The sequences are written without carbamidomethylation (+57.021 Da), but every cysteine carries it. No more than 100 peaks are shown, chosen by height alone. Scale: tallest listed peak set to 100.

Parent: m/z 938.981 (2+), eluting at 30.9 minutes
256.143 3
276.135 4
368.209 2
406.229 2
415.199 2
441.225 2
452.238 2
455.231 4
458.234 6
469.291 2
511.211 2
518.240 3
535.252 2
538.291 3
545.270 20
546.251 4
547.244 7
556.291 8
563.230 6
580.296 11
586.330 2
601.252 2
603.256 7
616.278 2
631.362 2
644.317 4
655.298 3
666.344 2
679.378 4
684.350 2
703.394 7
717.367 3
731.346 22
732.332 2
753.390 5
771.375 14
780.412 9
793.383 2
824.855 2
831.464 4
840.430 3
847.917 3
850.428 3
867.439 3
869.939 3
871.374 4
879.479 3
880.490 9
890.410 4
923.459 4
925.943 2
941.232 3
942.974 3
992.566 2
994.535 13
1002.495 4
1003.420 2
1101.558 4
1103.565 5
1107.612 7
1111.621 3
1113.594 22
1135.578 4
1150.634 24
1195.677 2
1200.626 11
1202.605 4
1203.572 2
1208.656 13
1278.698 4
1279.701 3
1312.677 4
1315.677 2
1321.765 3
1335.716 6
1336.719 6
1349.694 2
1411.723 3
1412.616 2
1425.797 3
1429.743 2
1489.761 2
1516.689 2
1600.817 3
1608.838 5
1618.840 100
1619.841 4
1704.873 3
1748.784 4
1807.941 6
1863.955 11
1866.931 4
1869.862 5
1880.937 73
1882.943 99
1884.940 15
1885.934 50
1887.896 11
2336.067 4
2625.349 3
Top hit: FAHWGQGTLVTVSSASTK
Probability correct: 70%
Next best: none of these [30%]
Measured neutral mass: 1875.947 Da
Assignments: 406.23 y4; 580.30 y6; 780.41 y8; 879.48 y9; 992.57 y10; 1150.63 y12; 1278.70 y13; 1279.70 y13 isotope; 1335.72 y14; 1336.72 y14 isotope

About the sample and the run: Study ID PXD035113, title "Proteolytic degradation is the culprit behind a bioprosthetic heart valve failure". Sample: Homo sapiens. The proteins were cleaved with trypsin. Which instrument? maXis.